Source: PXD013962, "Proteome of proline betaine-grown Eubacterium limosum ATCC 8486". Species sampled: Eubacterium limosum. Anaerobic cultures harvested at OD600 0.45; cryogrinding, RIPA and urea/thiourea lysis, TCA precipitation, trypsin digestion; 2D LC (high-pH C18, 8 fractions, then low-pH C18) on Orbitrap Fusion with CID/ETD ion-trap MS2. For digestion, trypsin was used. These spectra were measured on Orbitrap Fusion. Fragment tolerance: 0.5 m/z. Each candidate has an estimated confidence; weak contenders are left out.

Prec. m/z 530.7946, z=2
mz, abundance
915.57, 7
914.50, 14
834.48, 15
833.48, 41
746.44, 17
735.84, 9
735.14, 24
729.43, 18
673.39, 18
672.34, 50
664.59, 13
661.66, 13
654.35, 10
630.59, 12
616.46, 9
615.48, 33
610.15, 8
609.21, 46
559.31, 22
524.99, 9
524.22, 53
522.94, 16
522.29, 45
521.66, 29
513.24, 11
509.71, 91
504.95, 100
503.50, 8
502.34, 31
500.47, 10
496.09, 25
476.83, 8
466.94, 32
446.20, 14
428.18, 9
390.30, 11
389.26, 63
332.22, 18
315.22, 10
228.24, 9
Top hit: GAVSMLLGGQK [99%]
PTMs: none
Elemental formula: C45H81N13O14S
Bonds covered: 8 of 10
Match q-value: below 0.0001
Organism: Eubacterium limosum
Measured neutral mass: 1059.575 Da
Order taken from the database: G1-A2, G9-Q10
Interpreted peaks: 228.24 b3 | 315.22 b4 | 332.22 y3 | 389.26 y4 | 390.30 y4 M+1 | 428.18 b5-18 | 446.20 b5 | 466.94 y9^2 | 502.34 y5 | 503.50 y5 M+1 | 522.29 parent-18^2 | 559.31 b6 | 615.48 y6 | 616.46 y6 M+1 | 654.35 b7-18 | 672.34 b7 | 673.39 b7 M+1 | 729.43 b8 | 746.44 y7 | 833.48 y8 | 834.48 y8 M+1 | 914.50 b10